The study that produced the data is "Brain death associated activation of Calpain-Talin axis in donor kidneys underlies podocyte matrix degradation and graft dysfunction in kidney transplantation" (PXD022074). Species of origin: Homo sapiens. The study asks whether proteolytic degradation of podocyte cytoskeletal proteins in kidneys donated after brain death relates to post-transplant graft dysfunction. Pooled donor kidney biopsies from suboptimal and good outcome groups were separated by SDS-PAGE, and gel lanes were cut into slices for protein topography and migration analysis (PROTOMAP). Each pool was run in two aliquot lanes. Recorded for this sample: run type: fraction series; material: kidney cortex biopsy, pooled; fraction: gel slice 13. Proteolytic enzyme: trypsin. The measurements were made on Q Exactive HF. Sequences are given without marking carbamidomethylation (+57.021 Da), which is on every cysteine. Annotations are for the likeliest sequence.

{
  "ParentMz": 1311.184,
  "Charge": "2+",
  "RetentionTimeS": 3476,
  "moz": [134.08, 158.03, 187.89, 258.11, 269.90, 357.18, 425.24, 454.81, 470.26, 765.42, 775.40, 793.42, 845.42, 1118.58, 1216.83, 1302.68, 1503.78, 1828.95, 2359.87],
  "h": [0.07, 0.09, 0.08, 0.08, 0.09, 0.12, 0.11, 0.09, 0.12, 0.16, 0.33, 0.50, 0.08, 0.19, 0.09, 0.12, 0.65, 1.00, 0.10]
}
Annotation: 845.42 = y8, 1503.78 = y14, 1828.95 = y17, 357.18 = b4, 470.26 = b5, 793.42 = b8, 1118.58 = b11, 775.40 = b8-H2O, 765.42 = a8, 1302.68 = parent-NH3++, 258.11 = int(GEA)
Rank 1: VGEALVSHPEVPLISFTGSQPTAER (confidence 60%)
Measured neutral mass: 2620.353 Da